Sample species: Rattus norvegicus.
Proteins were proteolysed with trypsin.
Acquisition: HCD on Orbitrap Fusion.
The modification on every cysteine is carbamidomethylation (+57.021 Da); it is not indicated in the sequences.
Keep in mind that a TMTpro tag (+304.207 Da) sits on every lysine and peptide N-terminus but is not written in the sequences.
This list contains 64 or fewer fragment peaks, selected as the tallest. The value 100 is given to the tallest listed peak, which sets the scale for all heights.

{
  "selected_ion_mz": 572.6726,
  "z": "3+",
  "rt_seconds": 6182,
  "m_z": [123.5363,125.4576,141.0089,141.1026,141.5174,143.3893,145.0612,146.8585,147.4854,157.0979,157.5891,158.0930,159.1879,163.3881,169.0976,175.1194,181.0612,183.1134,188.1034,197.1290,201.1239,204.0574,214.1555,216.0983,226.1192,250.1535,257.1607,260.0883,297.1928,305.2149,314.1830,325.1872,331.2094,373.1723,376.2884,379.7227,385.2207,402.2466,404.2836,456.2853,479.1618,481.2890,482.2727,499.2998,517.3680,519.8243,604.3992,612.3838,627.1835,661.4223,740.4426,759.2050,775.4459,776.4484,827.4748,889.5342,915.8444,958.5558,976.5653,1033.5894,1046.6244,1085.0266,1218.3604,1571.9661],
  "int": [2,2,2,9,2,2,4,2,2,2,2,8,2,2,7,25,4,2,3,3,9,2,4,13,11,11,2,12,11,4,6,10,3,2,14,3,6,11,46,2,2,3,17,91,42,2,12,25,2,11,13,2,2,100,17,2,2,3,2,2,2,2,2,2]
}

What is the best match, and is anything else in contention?
- VLSGDLSQLPAGVR - 99%

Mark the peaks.
141.10 -> PA-CO internal, 145.06 -> SG internal, 157.10 -> GV internal, 158.09 -> y1-NH3, 169.10 -> PA internal, 175.12 -> y1, 183.11 -> LS-H2O internal, 188.10 -> SQ-CO internal, 201.12 -> LS internal, 216.10 -> SQ internal, 226.12 -> PAG internal, 250.15 -> y5(2+), 257.16 -> y2-NH3, 260.09 -> SGD internal, 305.21 -> intact tag, 314.18 -> y3-NH3, 325.19 -> PAGV internal, 331.21 -> y3, 373.17 -> LSGD internal, 376.29 -> a1, 385.22 -> y4-NH3, 402.25 -> y4, 404.28 -> b1, 482.27 -> y5-NH3, 499.30 -> y5, 517.37 -> b2, 604.40 -> b3, 612.38 -> y6, 661.42 -> b4, 740.44 -> y7, 776.45 -> b5, 827.47 -> y8, 889.53 -> b6, 958.56 -> b7-H2O, 976.57 -> b7